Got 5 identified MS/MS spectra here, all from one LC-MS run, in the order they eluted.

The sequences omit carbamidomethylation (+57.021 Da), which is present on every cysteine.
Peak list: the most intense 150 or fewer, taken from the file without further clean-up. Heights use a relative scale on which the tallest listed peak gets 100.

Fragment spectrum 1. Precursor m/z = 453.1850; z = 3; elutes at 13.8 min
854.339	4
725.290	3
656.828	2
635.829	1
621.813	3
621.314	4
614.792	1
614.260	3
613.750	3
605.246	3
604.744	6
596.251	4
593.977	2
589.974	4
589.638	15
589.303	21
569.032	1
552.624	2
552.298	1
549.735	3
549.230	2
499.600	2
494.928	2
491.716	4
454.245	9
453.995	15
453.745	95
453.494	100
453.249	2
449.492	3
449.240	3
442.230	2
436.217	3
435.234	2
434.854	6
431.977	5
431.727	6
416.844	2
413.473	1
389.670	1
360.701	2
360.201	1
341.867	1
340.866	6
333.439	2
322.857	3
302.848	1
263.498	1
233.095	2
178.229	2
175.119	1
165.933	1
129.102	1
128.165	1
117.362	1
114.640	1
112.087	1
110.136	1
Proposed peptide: MEDKEECSSSR
Chance of being right: 0.99
Chemical formula: C50H84N16O24S2
Calculated monoisotopic mass: 1356.5286 Da
Precursor error: +3.4 ppm
Explained intensity: 10%
Cleavages seen: 8 of 10
Species: Mus musculus
Residues the ladder does not order: none
Annotated peaks: 112.087 R-NH3 immonium, 175.119 y1, 233.095 a2, 436.217 y4, 491.716 y8 2+, 549.230 y9 2+, 549.735 y9 2+ 13C, 596.251 y5, 604.744 y10-H2O 2+, 605.246 y10-H2O 2+ 13C, 613.750 y10 2+, 725.290 y6, 854.339 y7

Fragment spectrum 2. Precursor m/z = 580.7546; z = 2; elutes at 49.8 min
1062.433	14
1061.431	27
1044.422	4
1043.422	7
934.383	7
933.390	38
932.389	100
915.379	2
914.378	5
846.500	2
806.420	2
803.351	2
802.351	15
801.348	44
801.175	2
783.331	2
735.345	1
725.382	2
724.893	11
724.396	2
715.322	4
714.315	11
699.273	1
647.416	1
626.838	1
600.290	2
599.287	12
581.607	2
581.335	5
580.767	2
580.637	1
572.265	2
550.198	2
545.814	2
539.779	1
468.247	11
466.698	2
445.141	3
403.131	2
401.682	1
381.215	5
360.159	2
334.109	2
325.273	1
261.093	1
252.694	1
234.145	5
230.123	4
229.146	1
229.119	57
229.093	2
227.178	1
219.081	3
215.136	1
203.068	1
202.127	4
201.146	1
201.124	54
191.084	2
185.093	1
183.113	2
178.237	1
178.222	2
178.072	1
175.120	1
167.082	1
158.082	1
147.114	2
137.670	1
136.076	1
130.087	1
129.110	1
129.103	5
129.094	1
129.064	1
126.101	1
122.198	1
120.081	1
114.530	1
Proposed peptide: VEMSDMSFSK
Chance of being right: 0.99
Chemical formula: C48H77N11O18S2
Calculated monoisotopic mass: 1159.4889 Da
Precursor error: +4.9 ppm
Explained intensity: 85%
Cleavages seen: 9 of 9
Species: Mus musculus
Residues the ladder does not order: none
Annotated peaks: 120.081 F immonium, 129.103 y1-H2O, 130.087 y1-NH3, 147.114 y1, 191.084 internal MS-CO, 201.124 a2, 202.127 a2 13C, 203.068 internal SD, 219.081 internal MS, 229.119 b2, 230.123 b2 13C, 234.145 y2, 261.093 internal EM, 334.109 internal MSD, 360.159 b3, 381.215 y3, 466.698 y8 2+, 468.247 y4, 599.287 y5, 600.290 y5 13C, 714.315 y6, 715.322 y6 13C, 783.331 y7-H2O, 801.348 y7, 802.351 y7 13C, 803.351 y7 13C2, 914.378 y8-H2O, 915.379 y8-H2O 13C, 932.389 y8, 933.390 y8 13C, 1043.422 y9-H2O, 1044.422 y9-H2O 13C, 1061.431 y9, 1062.433 y9 13C

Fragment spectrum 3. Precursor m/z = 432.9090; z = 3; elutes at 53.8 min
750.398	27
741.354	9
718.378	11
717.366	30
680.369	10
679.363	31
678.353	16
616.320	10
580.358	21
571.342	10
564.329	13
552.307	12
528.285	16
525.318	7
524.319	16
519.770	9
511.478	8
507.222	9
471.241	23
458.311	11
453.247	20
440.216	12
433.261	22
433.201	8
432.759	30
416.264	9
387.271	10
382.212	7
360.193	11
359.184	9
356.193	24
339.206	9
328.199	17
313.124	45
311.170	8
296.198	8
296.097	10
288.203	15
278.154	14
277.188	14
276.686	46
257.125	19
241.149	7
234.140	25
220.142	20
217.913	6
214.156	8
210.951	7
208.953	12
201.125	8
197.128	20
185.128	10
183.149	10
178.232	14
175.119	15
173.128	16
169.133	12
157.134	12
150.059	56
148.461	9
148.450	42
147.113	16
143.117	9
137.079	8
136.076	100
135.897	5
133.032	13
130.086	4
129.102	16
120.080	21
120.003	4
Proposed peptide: GGRVPLPINDMK
Chance of being right: 0.90
Chemical formula: C56H97N17O16S
Calculated monoisotopic mass: 1295.7020 Da
Precursor error: +2.4 ppm
Explained intensity: 13%
Cleavages seen: 6 of 11
Species: Mus musculus
Residues the ladder does not order: G1-P5, N9-D10
Annotated peaks: 129.102 y1-H2O, 130.086 y1-NH3, 147.113 y1, 234.140 b5 2+, 278.154 y2, 339.206 b7 2+, 359.184 y6 2+, 507.222 y4, 580.358 b6, 717.366 y6

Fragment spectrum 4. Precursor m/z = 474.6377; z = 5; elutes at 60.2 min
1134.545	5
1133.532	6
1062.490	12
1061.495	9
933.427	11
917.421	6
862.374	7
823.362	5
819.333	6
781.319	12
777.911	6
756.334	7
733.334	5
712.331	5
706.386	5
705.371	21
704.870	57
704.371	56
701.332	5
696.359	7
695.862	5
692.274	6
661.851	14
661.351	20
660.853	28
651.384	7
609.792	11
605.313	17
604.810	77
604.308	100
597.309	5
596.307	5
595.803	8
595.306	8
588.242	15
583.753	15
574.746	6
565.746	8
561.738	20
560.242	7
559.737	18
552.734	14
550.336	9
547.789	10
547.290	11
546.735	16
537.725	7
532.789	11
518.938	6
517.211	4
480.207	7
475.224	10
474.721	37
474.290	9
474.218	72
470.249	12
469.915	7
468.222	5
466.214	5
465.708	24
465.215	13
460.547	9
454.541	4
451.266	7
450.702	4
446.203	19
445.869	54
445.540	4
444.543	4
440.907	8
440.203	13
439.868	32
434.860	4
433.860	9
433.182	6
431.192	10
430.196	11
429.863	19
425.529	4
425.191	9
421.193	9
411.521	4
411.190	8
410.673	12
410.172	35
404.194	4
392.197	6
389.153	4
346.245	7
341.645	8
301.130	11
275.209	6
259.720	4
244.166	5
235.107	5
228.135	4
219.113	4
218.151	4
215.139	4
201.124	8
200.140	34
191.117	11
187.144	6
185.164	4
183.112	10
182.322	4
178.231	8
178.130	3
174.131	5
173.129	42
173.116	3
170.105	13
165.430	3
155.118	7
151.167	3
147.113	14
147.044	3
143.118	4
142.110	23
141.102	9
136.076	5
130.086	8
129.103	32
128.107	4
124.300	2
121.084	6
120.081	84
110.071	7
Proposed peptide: NLYHSEAFSINFRDAEEAKK
Chance of being right: 0.99
Chemical formula: C105H157N29O34
Calculated monoisotopic mass: 2368.1448 Da
Precursor error: +3.1 ppm
Explained intensity: 41%
Cleavages seen: 10 of 19
Species: Bos taurus
Residues the ladder does not order: N1-L2, Y3-A7, R13-E17
Annotated peaks: 110.071 H immonium, 120.081 F immonium, 121.084 F immonium 13C, 129.103 y1-H2O, 130.086 y1-NH3, 136.076 Y immonium, 147.113 y1, 200.140 a2, 228.135 b2, 275.209 y2, 346.245 y3, 440.907 y11 3+, 469.915 y12 3+, 470.249 y12 3+ 13C, 518.938 y13 3+, 547.290 y9 2+, 547.789 y9 2+ 13C, 595.306 y10-H2O 2+, 595.803 y10-NH3 2+, 596.307 y10-NH3 2+ 13C, 604.308 y10 2+, 604.810 y10 2+ 13C, 605.313 y10 2+ 13C2, 660.853 y11 2+, 661.351 y11 2+ 13C, 661.851 y11 2+ 13C2, 695.862 y12-NH3 2+, 696.359 y12-NH3 2+ 13C, 704.371 y12 2+, 704.870 y12 2+ 13C, 705.371 y12 2+ 13C2, 712.331 b12 2+, 777.911 y13 2+

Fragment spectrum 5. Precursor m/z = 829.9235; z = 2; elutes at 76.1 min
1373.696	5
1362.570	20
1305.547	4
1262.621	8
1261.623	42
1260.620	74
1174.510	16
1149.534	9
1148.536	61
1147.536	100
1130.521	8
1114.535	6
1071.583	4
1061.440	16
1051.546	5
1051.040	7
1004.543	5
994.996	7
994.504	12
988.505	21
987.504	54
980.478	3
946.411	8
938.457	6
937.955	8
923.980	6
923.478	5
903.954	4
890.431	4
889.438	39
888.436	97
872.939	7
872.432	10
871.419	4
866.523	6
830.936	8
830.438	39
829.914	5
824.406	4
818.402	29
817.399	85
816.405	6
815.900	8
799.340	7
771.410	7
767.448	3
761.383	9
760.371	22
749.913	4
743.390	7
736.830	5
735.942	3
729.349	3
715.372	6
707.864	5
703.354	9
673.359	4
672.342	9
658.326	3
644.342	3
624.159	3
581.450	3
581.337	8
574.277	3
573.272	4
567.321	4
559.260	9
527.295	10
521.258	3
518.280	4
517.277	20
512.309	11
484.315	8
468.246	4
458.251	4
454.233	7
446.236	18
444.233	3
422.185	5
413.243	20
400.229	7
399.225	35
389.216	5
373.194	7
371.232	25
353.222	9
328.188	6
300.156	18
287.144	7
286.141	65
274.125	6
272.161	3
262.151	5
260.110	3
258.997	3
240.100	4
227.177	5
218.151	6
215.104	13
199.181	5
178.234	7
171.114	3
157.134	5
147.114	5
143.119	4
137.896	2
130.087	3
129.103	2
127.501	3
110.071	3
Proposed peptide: VDAILCVAGGWAGGNAK
Chance of being right: 0.99
Chemical formula: C72H115N21O22S
Calculated monoisotopic mass: 1657.8246 Da
Precursor error: +4.7 ppm
Explained intensity: 69%
Cleavages seen: 14 of 16
Species: Mus musculus
Residues the ladder does not order: V1-D2, G14-N15
Annotated peaks: 129.103 y1-H2O, 130.087 y1-NH3, 147.114 y1, 199.181 internal IL-CO, 215.104 b2, 218.151 y2, 227.177 internal IL, 274.125 internal LC, 286.141 b3, 287.144 b3 13C, 300.156 internal DAI, 371.232 a4, 373.194 internal LCV, 389.216 y4, 399.225 b4, 400.229 b4 13C, 413.243 internal DAIL, 444.233 internal LCVA, 446.236 y5, 484.315 a5, 512.309 b5, 517.277 y6, 518.280 y6 13C, 644.342 a6, 672.342 b6, 703.354 y7, 760.371 y8, 771.410 b7, 817.399 y9, 818.402 y9 13C, 888.436 y10, 889.438 y10 13C, 987.504 y11, 988.505 y11 13C, 1147.536 y12, 1148.536 y12 13C, 1149.534 y12 13C2, 1260.620 y13, 1261.623 y13 13C, 1262.621 y13 13C2, 1373.696 y14
Probable second peptide in the scan: AVQGMLDFDYVCSR (2+, m/z 830.88): 171.114 b2, 262.151 y2, 422.185 y3, 799.340 y6, 946.411 y7, 1061.440 y8

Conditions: The sample was prepared from Mus musculus. The sample: strain: MIN6; material: small extracellular vesicles from beta cells; treatment: pro-inflammatory cytokines. Digestion was done with trypsin. These are HCD spectra acquired on Orbitrap Fusion Lumos.